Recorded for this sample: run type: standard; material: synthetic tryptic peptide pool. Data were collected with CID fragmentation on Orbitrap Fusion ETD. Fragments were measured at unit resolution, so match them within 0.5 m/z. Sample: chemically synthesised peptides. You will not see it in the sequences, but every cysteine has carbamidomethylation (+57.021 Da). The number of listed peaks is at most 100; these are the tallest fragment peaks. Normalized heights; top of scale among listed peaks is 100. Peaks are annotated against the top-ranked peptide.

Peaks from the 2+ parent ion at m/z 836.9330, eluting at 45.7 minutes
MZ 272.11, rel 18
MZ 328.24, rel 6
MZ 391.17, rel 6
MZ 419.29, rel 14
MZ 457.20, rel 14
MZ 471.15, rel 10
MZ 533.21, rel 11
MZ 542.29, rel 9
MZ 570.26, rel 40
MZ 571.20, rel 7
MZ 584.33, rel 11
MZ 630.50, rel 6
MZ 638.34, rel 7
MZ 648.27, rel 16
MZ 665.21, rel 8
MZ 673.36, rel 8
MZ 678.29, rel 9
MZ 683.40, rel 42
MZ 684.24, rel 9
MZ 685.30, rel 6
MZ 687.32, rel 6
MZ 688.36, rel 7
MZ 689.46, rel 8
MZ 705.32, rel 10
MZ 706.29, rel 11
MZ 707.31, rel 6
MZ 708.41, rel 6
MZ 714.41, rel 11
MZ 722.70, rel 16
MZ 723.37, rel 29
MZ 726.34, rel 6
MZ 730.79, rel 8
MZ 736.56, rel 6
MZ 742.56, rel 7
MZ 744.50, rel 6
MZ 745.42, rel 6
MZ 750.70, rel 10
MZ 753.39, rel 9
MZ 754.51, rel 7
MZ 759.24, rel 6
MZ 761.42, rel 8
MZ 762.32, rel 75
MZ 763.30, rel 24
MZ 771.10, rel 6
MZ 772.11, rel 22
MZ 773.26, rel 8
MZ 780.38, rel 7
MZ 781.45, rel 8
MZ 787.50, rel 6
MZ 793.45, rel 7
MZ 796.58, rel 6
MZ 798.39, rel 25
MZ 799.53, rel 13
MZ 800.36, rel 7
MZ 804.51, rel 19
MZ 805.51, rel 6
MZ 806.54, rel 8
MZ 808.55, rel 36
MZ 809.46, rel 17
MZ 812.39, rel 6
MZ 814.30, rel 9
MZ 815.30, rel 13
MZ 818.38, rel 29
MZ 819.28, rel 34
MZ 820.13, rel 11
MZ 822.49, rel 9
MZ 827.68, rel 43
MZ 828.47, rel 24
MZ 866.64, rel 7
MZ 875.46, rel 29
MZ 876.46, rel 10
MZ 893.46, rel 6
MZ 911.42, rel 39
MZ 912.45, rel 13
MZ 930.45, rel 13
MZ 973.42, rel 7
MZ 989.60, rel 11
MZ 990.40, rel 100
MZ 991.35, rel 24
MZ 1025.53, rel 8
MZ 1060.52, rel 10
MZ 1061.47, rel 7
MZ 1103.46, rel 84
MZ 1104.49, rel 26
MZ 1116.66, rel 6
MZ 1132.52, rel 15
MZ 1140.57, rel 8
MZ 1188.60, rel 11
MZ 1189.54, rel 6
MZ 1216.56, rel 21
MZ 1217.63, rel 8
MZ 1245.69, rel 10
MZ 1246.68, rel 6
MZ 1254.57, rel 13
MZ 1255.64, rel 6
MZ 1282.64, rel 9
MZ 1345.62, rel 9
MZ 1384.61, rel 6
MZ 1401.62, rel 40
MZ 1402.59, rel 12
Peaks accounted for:
* 272.11 = y2
* 419.29 = y3
* 533.21 = y4
* 648.27 = y5
* 762.32 = y6
* 875.46 = y7
* 990.40 = y8
* 1103.46 = y9
* 1216.56 = y10
* 1345.62 = y11
* 673.36 = y11²⁺
* 787.50 = y13²⁺
* 328.24 = b3
* 457.20 = b4
* 570.26 = b5
* 683.40 = b6
* 798.39 = b7
* 911.42 = b8
* 1025.53 = b9
* 1140.57 = b10
* 1254.57 = b11
* 1401.62 = b12
* 973.42 = y8-NH3
* 780.38 = b7-H2O
* 893.46 = b8-H2O
* 1384.61 = b12-NH3
* 542.29 = a5
* 827.68 = p-H2O²⁺
* 571.20 = b5+i
* 684.24 = b6+i
* 763.30 = y6+i
* 799.53 = b7+i
* 876.46 = y7+i
* 912.45 = b8+i
* 991.35 = y8+i
* 1104.49 = y9+i
* 1217.63 = y10+i
* 1255.64 = b11+i
* 1402.59 = b12+i
Proposed peptide: VEVEIIDINDNFPR (very strong)
Elemental formula: C74H117N19O25 | Mass error: +2.8 ppm | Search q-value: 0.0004 | Specificity: one end was not made by the enzyme | Residues whose order the peaks leave open: E2-V3, P13-R14